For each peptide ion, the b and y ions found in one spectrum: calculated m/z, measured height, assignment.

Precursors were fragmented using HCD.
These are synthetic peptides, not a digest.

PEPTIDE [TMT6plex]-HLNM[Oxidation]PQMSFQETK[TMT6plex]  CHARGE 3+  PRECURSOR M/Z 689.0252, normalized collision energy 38
- (594.356, 100) "b(3)"
- (477.323, 92) "y(2)"
- (297.682, 89) "b(3)²⁺"
- (606.366, 79) "y(3)"
- (376.276, 64) "y(1)"
- (371.199, 55) "b(4)²⁺"
- (734.425, 52) "y(4)"
- (367.229, 43) "b(1)"
- (480.313, 35) "b(2)"
- (741.392, 28) "b(4)"
- (483.755, 26) "b(6)²⁺"
- (968.525, 24) "y(6)"
- (881.493, 22) "y(5)"
- (549.275, 12) "b(7)²⁺"
- (419.726, 10) "b(5)²⁺"
- (1099.566, 5) "y(7)"
- (239.165, 4) "y(2)²⁺"
- (550.286, 3) "y(7)²⁺"
- (592.791, 3) "b(8)²⁺"
- (240.660, 2) "b(2)²⁺"
- (484.766, 2) "y(6)²⁺"
- (966.503, 2) "b(6)"
- (1097.543, 2) "b(7)"
- (1184.575, 2) "b(8)"
- (367.716, 1) "y(4)²⁺"

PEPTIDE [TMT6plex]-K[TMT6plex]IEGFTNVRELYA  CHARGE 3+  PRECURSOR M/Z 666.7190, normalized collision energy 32
- (415.281, 100) "b(3)²⁺"
- (624.871, 75) "b(7)²⁺"
- (294.218, 56) "b(1)²⁺"
- (674.405, 48) "b(8)²⁺"
- (1169.595, 37) "y(10)"
- (517.326, 36) "b(5)²⁺"
- (350.760, 32) "b(2)²⁺"
- (253.118, 28) "y(2)"
- (567.850, 27) "b(6)²⁺"
- (443.792, 23) "b(4)²⁺"
- (1298.638, 22) "y(11)"
- (965.505, 19) "y(8)"
- (864.457, 14) "y(7)"
- (587.428, 12) "b(1)"
- (651.346, 10) "y(5)"
- (873.519, 10) "b(11)²⁺"
- (816.977, 9) "b(10)²⁺"
- (1411.722, 9) "y(12)"
- (750.414, 8) "y(6)"
- (1112.573, 5) "y(9)"

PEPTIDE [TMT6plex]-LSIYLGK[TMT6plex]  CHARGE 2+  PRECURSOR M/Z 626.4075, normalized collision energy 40
- (430.286, 100) "b(2)"
- (433.297, 90) "y(2)"
- (706.434, 74) "b(4)"
- (343.254, 66) "b(1)"
- (543.370, 64) "b(3)"
- (709.445, 62) "y(4)"
- (546.381, 60) "y(3)"
- (909.561, 56) "y(6)"
- (376.276, 51) "y(1)"
- (819.518, 27) "b(5)"
- (822.529, 21) "y(5)"
- (876.539, 13) "b(6)"

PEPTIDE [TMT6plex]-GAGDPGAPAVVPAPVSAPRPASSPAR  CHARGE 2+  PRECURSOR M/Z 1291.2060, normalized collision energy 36
- (1026.571, 100) "y(22)²⁺"
- (530.277, 22) "b(4)"
- (755.389, 5) "b(7)"
- (914.015, 3) "y(19)²⁺"
- (1022.547, 3) "b(10)"
- (1121.615, 3) "b(11)"
- (1460.797, 3) "y(15)"
- (175.119, 2) "y(1)"
- (684.351, 2) "b(6)"
- (685.363, 2) "y(7)"
- (730.902, 2) "y(15)²⁺"
- (923.478, 2) "b(9)"
- (343.209, 1) "y(3)"
- (938.517, 1) "y(9)"
- (949.534, 1) "y(20)²⁺"

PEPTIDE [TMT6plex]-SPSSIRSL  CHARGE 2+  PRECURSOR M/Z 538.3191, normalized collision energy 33
- (759.436, 100) "y(7)"
- (429.256, 94) "b(6)²⁺"
- (317.202, 76) "b(1)"
- (588.319, 63) "b(4)"
- (472.772, 35) "b(7)²⁺"
- (701.403, 35) "b(5)"
- (219.134, 32) "y(2)"
- (501.287, 15) "b(3)"
- (132.102, 6) "y(1)"
- (380.222, 5) "y(7)²⁺"
- (488.319, 5) "y(4)"
- (375.235, 4) "y(3)"
- (414.255, 3) "b(2)"
- (575.351, 3) "y(5)"
- (662.383, 3) "y(6)"